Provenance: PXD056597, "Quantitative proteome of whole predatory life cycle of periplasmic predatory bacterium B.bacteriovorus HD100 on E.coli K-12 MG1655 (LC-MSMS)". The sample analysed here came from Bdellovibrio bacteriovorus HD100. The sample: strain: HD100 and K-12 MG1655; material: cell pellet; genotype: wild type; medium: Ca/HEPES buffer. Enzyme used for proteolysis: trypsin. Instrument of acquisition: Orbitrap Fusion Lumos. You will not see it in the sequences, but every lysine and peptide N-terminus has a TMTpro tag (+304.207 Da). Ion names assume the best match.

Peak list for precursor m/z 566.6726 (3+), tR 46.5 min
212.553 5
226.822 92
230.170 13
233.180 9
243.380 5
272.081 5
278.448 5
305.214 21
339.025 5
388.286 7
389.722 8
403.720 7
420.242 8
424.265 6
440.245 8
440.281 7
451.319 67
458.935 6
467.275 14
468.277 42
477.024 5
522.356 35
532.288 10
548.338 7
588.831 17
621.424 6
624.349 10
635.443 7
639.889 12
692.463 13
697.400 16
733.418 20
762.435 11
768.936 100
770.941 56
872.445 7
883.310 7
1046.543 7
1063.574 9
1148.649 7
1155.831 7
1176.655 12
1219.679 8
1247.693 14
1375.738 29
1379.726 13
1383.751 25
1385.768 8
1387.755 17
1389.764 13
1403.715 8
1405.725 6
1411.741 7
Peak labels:
- 451.319: y1
- 522.356: y2
- 305.214: whole tag
- 588.831: b8++
- 1247.693: b9
- 692.463: y4
- 1176.655: b8
- 639.889: y9++
- 532.288: b7++
- 624.349: b9++
- 1063.574: b7
- 420.242: b1
- 403.720: b4++
- 1046.543: b7-NH3
- 635.443: y3
Proposed sequence: DRTETVGLAK
Confidence: firm
Monoisotopic mass: 1696.9969 Da | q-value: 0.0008 | Precursor neutral mass: 1696.996 Da | Order taken from the database: R2-E4, T5-V6